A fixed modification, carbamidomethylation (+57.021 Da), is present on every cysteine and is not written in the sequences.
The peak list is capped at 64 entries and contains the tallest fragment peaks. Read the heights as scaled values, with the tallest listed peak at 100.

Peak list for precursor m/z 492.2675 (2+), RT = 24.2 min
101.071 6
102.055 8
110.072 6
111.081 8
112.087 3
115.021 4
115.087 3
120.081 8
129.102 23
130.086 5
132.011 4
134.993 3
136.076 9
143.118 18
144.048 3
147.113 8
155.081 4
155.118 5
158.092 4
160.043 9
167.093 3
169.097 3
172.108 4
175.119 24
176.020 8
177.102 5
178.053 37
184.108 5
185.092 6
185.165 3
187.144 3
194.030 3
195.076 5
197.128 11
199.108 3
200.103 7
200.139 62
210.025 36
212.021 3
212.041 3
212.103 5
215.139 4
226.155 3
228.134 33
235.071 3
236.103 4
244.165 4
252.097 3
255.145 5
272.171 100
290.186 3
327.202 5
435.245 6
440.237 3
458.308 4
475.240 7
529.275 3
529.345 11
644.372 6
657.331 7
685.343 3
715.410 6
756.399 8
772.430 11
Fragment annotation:
y1+ 175.119
y4+ 458.308
y5+ 529.345
y6+ 644.372
y7+ 715.410
y8+ 772.430
y9++ 435.245
b2+ 212.103
y1-NH3+ 158.092
b2-NH3+ 195.076
b3-NH3+ 252.097
a2+ 184.108
R-NH3 immonium 112.087
Candidates, best first:
#1 NPGADAALVR	0.90
Molecular formula: C41H70N14O14; Calculated monoisotopic mass: 982.5196 Da; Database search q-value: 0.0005; Precursor neutral mass: 982.520 Da

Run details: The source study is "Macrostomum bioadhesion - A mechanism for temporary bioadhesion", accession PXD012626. The sample was obtained from Macrostomum lignano. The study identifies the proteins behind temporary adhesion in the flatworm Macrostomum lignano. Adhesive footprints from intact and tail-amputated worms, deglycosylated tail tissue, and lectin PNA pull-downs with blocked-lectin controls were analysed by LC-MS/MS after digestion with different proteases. Recorded for this sample: strain: DV1; material: adhesive footprints. Digestion: trypsin. Run on Q Exactive, fragmented with HCD.